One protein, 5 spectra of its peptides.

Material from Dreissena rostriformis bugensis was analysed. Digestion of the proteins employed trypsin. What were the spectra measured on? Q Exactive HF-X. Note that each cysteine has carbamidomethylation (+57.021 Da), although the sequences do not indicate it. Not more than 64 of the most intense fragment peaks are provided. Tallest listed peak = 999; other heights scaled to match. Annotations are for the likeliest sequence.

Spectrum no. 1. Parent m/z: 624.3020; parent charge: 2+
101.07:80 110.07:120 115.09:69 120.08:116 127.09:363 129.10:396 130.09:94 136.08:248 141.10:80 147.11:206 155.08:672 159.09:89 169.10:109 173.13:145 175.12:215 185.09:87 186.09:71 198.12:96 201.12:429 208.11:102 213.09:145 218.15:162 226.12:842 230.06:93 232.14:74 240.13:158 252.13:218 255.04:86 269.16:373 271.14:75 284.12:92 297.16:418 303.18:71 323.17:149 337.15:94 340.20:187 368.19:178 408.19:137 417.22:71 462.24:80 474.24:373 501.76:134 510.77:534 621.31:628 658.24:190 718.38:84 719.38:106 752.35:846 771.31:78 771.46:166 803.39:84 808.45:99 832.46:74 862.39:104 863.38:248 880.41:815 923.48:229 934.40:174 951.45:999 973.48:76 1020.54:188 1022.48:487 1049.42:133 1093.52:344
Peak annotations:
- y1, 175.12
- y2, 232.14
- y3, 303.18
- y4, 417.22
- y5, 474.24
- y6, 621.31
- y7, 752.35
- y8, 880.41
- y9, 951.45
- y10, 1022.48
- y11, 1093.52
- b2, 155.08
- b3, 226.12
- b4, 297.16
- b5, 368.19
- y8-NH3, 863.38
- b3-H2O, 208.11
- a2, 127.09
- a3, 198.12
- a4, 269.16
- a5, 340.20
- int(PA-CO), 141.10
- int(PA), 169.10
- int(NA), 186.09
- int(PAA), 240.13
- int(AAQ), 271.14
- imm Q, 101.07
- imm F, 120.08
Plausible peptides:
* GPAAAQMFGNAGR | firm

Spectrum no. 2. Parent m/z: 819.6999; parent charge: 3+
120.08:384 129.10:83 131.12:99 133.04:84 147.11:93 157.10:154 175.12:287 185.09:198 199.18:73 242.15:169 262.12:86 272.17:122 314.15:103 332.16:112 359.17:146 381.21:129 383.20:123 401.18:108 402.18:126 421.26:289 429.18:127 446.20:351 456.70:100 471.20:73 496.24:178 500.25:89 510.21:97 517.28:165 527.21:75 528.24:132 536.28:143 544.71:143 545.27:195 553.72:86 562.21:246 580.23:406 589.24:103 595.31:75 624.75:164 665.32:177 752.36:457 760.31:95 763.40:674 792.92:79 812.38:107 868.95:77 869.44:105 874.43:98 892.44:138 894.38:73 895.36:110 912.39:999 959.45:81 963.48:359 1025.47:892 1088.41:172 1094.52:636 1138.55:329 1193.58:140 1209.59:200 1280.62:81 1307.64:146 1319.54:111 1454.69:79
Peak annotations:
- y1, 175.12
- y3, 421.26
- y4, 536.28
- y5, 665.32
- y6, 752.36
- y7, 912.39
- y7++, 456.70
- y8, 1025.47
- y9, 1138.55
- y10, 1209.59
- b2, 242.15
- b3, 402.18
- b4, 562.21
- b6, 760.31
- b13, 1319.54
- y7-H2O, 894.38
- y7-NH3, 895.36
- b10-H2O, 1088.41
- imm F, 120.08
- imm C(cam), 133.04
Plausible peptides:
* LQCCPTSDGSAAAILCSEDFVR | firm

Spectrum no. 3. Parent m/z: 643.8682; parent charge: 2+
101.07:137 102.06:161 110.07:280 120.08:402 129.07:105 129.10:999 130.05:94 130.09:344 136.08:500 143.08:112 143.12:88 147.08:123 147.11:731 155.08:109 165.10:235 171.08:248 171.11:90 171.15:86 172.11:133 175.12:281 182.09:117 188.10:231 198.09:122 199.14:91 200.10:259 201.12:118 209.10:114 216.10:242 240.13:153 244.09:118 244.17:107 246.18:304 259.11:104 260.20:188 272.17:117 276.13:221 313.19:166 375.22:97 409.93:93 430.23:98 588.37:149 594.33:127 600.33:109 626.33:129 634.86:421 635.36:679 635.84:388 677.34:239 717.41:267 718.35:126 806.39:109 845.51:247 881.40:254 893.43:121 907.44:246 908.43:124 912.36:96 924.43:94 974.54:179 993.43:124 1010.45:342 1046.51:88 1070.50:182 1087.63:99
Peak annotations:
- y1, 147.11
- y2, 246.18
- y6, 588.37
- y7, 717.41
- y8, 845.51
- y9, 974.54
- y10, 1087.63
- b2, 200.10
- b3, 313.19
- y1-H2O, 129.10
- y1-NH3, 130.09
- b2-H2O, 182.09
- a1, 101.07
- a2, 172.11
- prec-H2O++, 634.86
- prec-NH3++, 635.36
- imm E, 102.06
Plausible peptides:
* QALEKEGATIVK | firm

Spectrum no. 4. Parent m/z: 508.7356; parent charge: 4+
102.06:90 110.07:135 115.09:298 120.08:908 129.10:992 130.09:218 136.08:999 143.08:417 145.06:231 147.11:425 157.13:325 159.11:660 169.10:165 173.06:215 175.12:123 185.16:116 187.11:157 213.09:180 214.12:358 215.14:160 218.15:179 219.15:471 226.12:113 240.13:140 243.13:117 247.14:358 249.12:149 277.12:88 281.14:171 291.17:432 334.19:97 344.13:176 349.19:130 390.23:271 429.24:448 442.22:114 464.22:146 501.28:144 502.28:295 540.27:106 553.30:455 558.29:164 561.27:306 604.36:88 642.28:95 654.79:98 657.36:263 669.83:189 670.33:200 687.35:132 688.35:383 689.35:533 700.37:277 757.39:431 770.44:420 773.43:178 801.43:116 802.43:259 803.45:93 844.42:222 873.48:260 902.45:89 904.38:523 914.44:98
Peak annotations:
- y1, 147.11
- y2, 218.15
- y3, 349.19
- y4, 464.22
- y5, 561.27
- y5++, 281.14
- b2, 277.12
- b11++, 654.79
- y1-H2O, 129.10
- y1-NH3, 130.09
- b8-NH3, 914.44
- a2, 249.12
- int(PDM), 344.13
- int(PGSRED), 642.28
- imm E, 102.06
- imm F, 120.08
- imm Y, 136.08
Plausible peptides:
* FEKPGSREDFDYPDMAK | firm

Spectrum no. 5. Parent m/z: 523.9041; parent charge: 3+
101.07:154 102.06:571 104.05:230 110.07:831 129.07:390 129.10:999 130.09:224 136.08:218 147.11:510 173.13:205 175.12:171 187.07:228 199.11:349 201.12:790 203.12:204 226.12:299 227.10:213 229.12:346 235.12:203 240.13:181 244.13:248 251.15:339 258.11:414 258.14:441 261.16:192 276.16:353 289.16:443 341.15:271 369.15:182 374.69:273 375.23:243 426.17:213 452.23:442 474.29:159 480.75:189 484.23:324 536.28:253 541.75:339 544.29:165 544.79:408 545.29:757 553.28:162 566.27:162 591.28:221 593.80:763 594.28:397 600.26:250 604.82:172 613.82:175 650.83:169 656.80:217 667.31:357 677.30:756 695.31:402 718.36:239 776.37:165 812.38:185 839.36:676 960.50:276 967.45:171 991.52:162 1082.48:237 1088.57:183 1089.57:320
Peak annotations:
- y1, 175.12
- y3, 289.16
- y4, 452.23
- y5, 553.28
- y6, 667.31
- y8, 839.36
- y9, 967.45
- y9++, 484.23
- y10++, 541.75
- y11++, 591.28
- y12++, 656.80
- b2, 129.07
- b3, 258.11
- a2, 101.07
- imm E, 102.06
- imm M, 104.05
- imm Y, 136.08
Plausible peptides:
* AGEMVDKGDNTYGGR | firm

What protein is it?
Sterol carrier protein 2 (DPMN_105058, A0A9D4HAW7, Dreissena polymorpha).

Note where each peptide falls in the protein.
FEKPGSREDFDYPDMAK (15-31), GPAAAQMFGNAGR (146-158), LQCCPTSDGSAAAILCSEDFVR (212-233), AGEMVDKGDNTYGGR (317-331), QALEKEGATIVK (429-440).

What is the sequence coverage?
15%, that is 79 of 532 residues.